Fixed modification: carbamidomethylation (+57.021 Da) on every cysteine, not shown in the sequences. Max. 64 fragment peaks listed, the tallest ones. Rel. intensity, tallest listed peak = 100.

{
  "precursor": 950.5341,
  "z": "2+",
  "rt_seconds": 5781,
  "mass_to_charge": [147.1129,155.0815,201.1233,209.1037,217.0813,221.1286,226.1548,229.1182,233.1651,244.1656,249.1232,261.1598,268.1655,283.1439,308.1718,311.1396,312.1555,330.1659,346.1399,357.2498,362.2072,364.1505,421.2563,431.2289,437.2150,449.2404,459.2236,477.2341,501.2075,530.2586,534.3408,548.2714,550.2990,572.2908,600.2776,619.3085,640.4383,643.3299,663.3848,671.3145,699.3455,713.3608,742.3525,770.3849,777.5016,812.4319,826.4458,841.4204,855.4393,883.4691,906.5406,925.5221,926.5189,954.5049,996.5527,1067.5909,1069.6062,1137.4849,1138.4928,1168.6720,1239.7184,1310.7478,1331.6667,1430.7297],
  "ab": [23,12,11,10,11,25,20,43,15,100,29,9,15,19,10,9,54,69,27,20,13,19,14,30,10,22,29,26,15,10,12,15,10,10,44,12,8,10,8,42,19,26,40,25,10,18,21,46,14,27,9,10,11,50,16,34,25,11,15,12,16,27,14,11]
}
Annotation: 147.1129 -> y1+ +K, 244.1656 -> y2+ +P, 357.2498 -> y3+ +L, 640.4383 -> y6+ +AVI, 777.5016 -> y7+ +H, 906.5406 -> y8+ +E, 1069.6062 -> y9+ +Y, 1168.6720 -> y10+ +V, 1239.7184 -> y11+ +A, 1310.7478 -> y12+ +A, 229.1182 -> b2+ +LD, 330.1659 -> b3+ +T, 477.2341 -> b4+ +F, 1331.6667 -> b12+, 1430.7297 -> b13+ +V, 226.1548 -> y2-H2O+, 312.1555 -> b3-H2O+, 459.2236 -> b4-H2O+, 201.1233 -> a2+, 449.2404 -> a4+, 308.1718 -> internal HAV, 346.1399 -> internal DTF-H2O, 362.2072 -> internal TFI, 364.1505 -> internal DTF, 421.2563 -> internal HAVI, 437.2150 -> internal EHAV, 501.2075 -> internal YEHA
Peptide call: LDTFIAAVYEHAVILPK
Conf.: 99%
Modified residues: none; Formula: C91H142N20O24; Monoisotopic mass: 1899.0506 Da; Precursor mass error: +1.6 ppm; Bond coverage: 15 of 16; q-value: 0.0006; Neutral mass: 1899.054 Da

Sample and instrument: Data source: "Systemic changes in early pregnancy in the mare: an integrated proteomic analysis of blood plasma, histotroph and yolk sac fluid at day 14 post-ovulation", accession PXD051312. Sampled organism(s): Equus caballus. Digest: trypsin. The technique used to fragment the peptides was HCD.